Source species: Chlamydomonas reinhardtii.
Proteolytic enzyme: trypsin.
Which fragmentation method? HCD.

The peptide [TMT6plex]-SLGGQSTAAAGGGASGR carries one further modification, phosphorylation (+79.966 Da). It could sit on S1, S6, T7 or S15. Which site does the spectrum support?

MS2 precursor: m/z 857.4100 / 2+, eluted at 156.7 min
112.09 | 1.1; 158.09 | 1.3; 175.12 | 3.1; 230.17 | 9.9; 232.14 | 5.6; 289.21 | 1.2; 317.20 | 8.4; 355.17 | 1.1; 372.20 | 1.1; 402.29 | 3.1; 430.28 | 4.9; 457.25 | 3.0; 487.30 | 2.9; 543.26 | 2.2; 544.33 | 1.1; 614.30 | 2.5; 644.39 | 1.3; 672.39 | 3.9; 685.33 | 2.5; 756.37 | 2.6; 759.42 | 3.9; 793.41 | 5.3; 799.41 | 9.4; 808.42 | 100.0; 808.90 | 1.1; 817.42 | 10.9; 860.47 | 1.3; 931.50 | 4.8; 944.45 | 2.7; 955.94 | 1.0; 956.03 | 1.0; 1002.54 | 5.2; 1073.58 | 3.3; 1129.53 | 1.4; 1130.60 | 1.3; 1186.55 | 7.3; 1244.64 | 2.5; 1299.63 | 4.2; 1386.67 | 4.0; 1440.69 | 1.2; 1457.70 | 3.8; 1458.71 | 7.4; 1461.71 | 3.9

S15, not T7, is consistent with b8 at 931.50, b9 at 1002.54 and b10 at 1073.58. b6 at 759.42, b8 at 931.50 and b9 at 1002.54 will fit S15 but will not fit S6. The assignment to S15 agrees with b1 at 317.20, b2 at 430.28 and b9 at 1002.54, while the assignment to S1 does not. The site is S15, that is, [TMT6plex]-SLGGQSTAAAGGGAS[Phospho]GR.

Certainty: secure, 99%
Annotation:
  808.42 p-H3PO4^2
  230.17 intact tag
  317.20 b1
  1186.55 y15-H3PO4
  232.14 y2
  1002.54 b9
  430.28 b2
  931.50 b8
  1299.63 y16-H3PO4
  672.39 b5
  759.42 b6
  1073.58 b10
  175.12 y1
  402.29 a2
  487.30 b3
  944.45 y12-H3PO4
  756.37 y10-H3PO4
  1244.64 b13
  685.33 y9-H3PO4
  614.30 y8-H3PO4
  543.26 y7-H3PO4
  1129.53 y14-H3PO4
  158.09 y1-NH3
  644.39 a5
  860.47 b7
  1130.60 b11
  289.21 a1
  372.20 y4-H3PO4
  544.33 b4
  112.09 R-NH3 immonium